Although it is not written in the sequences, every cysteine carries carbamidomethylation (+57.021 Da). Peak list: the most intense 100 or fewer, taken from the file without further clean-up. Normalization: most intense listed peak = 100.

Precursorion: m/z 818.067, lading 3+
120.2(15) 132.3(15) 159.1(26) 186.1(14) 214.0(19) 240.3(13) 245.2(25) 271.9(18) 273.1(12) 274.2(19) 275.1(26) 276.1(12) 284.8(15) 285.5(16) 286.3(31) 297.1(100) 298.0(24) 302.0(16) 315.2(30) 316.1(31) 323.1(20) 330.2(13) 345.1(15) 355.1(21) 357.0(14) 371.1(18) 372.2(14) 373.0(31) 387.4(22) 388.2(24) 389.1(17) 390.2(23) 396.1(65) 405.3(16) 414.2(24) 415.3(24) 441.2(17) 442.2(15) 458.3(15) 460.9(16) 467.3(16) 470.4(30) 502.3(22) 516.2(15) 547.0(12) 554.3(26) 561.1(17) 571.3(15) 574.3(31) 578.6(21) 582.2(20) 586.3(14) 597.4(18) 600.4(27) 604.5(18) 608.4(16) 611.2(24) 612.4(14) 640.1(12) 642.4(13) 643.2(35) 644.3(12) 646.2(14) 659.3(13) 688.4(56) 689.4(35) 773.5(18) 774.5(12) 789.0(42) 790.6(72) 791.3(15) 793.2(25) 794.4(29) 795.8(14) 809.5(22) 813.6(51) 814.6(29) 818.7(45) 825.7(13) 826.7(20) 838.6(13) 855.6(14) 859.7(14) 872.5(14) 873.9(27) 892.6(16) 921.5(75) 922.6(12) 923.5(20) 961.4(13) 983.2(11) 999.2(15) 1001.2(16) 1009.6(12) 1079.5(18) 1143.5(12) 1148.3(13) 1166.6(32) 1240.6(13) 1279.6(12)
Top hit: (+43.01)-GITVNCIAPGFISSAMTDALNEK
How sure: 0.90
Close rivals: nothing close
Modifications: carbamylation on the N-terminus
Matched intensity: 26%
Backbone bonds with an ion: 12 of 22
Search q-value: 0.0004
Protein's organism: Methylorubrum extorquens
Neutral mass: 2451.179 Da
Marked peaks: 297.1 -> b3-H2O, 921.5 -> y8, 790.6 -> y7 or y15^2, 688.4 -> b6, 689.4 -> y6, 1166.6 -> y11, 574.3 -> y5, 315.2 -> b3, 414.2 -> b4, 390.2 -> y3, 826.7 -> y16^2, 1079.5 -> y10, 120.2 -> immonium F, 872.5 -> b8, 1279.6 -> y12, 922.6 -> y8+i

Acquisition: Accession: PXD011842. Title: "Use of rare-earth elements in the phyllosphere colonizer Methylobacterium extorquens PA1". This sample is of Methylorubrum extorquens PA1 origin. Sample conditions: strain: PA1; material: bacterial cells. The protein sample was treated with trypsin for digestion. Tandem mass spectra were obtained on Orbitrap Fusion by means of HCD fragmentation. Fragment masses are of low resolution, good to about 0.5 m/z.